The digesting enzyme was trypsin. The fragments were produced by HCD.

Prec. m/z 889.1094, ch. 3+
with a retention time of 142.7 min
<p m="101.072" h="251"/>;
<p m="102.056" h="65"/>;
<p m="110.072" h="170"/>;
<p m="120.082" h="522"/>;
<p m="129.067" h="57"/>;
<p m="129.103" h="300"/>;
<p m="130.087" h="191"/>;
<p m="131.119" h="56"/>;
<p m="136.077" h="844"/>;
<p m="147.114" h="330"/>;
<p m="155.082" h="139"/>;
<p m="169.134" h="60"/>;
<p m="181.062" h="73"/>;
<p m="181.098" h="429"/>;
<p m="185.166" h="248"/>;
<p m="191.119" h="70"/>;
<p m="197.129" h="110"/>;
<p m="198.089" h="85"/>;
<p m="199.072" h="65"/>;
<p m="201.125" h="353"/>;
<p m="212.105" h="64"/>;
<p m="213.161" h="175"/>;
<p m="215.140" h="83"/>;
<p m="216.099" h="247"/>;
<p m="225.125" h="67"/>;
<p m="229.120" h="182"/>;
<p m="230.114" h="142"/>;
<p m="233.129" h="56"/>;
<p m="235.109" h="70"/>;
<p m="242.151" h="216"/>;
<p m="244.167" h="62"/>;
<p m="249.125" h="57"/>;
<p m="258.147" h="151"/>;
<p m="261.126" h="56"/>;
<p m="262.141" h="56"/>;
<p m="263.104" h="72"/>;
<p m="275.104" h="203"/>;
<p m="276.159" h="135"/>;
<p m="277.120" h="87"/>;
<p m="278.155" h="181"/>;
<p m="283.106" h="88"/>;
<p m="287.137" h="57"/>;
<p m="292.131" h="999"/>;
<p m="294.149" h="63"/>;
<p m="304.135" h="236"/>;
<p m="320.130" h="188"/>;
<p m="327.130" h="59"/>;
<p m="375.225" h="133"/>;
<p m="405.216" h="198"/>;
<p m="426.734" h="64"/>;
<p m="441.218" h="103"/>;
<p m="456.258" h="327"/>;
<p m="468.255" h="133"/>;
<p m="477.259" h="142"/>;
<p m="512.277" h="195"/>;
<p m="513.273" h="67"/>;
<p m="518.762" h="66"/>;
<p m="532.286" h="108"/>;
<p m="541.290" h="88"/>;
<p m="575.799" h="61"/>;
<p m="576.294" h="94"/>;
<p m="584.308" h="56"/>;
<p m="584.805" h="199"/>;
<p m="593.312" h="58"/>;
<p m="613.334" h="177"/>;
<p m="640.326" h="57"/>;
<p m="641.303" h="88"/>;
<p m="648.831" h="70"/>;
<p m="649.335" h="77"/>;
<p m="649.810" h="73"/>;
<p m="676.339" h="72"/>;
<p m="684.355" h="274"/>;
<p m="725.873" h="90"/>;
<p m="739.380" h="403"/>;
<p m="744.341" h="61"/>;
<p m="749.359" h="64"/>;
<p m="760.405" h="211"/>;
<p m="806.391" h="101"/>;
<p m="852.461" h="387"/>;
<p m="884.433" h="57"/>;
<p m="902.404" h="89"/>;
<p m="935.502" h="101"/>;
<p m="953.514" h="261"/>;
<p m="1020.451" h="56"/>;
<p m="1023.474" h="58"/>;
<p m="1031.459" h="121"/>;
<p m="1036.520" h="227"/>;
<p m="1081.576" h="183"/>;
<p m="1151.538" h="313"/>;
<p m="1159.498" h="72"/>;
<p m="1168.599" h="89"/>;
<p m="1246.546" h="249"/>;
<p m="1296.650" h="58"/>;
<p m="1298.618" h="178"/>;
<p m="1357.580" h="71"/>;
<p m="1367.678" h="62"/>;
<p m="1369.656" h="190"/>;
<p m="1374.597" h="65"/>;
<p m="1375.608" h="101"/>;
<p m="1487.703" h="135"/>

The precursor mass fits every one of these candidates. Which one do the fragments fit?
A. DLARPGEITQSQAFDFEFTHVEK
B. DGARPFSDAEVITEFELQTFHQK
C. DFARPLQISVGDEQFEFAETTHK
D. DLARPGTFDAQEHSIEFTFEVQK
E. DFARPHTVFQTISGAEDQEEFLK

It is A, DLARPGEITQSQAFDFEFTHVEK. Per candidate, the matched b and y ions number 28 for A, 2 for B, 3 for C, 4 for D and 3 for E.

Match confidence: almost certain
Peak identities: 120.082 = F immonium, 739.380 = b7, 852.461 = b8, 201.125 = a2, 147.114 = y1, 456.258 = b4, 1151.538 = y9, 129.103 = y1-H2O, 684.355 = b13++, 953.514 = b9, 101.072 = Q immonium, 216.099 = int. QS, 1036.520 = y8, 760.405 = y6, 584.805 = b11++, 512.277 = y4, 130.087 = y1-NH3, 1369.656 = y11, 1081.576 = b10, 229.120 = b2, 1298.618 = y10, 613.334 = y5, 110.072 = H immonium, 258.147 = y2-H2O, 230.114 = int. TQ, 477.259 = b9++, 155.082 = int. PG, 276.159 = y2, 375.225 = y3, 468.255 = b9-H2O++, 197.129 = int. IT-H2O, 532.286 = b10-H2O++, 935.502 = b9-H2O, 806.391 = b15-H2O++, 576.294 = b11-NH3++, 1168.599 = b11, 641.303 = y10-NH3++, 541.290 = b10++, 277.120 = int. FE, 198.089 = int. QS-H2O, 215.140 = int. IT, 649.335 = b12++ isotope, 649.810 = y10++, 263.104 = int. FD, 235.109 = int. FD-CO, 648.831 = b12++, 518.762 = y8++, 102.056 = E immonium, 749.359 = y12++, 212.105 = int. TQ-H2O, 426.734 = b8++, 1367.678 = b13, 575.799 = b11-H2O++, 593.312 = b6-NH3, 1296.650 = b12, 287.137 = int. SQA, 249.125 = int. FT, 640.326 = b12-NH3++